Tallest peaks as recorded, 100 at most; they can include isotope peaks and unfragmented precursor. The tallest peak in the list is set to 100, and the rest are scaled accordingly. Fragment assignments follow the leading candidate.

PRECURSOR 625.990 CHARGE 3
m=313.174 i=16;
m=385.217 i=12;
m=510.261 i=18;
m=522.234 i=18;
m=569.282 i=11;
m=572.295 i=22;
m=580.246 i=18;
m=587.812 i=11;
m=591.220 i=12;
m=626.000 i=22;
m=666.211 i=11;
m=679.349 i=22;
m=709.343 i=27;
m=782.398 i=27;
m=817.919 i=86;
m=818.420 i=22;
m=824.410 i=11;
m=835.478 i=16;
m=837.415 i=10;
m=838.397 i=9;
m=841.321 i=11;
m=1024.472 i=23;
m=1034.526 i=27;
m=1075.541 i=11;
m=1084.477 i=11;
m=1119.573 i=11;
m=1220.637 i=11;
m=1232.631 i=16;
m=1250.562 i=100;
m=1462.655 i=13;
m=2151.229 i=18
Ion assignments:
- 572.295: y4+
- 709.343: y5+
- 838.397: y6+
- 1024.472: y8+
- 569.282: y9++
- 782.398: y13++
- 817.919: y14++
- 1232.631: y10-H2O+
- 835.478: b8-NH3+
- 626.000: prec+++
- 818.420: y14++ 13C
Candidate sequences:
#1 IQALEAILDAEHPNWR (strong, 90%)
Modified residues: none | Elemental formula: C84H130N24O25 | Backbone bonds with an ion: 7 of 15 | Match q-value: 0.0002 | Protein match: Phage shock protein B (pspB, A6T810) | Position in protein: 57-72 | Measured neutral mass: 1874.948 Da | Stretches of unproven order: I1-Q2, L4-I7, D9-A10, P13-R16

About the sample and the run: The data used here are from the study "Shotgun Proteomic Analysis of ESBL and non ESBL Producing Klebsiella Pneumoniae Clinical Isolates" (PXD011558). The sample was sourced from Klebsiella pneumoniae subsp. pneumoniae KP5-1. Shotgun proteomics of clinical Klebsiella pneumoniae isolates, comparing isolates that produce extended-spectrum beta-lactamase (ESBL) with non-producers. Digested with trypsin. The spectra were recorded on TripleTOF 5600.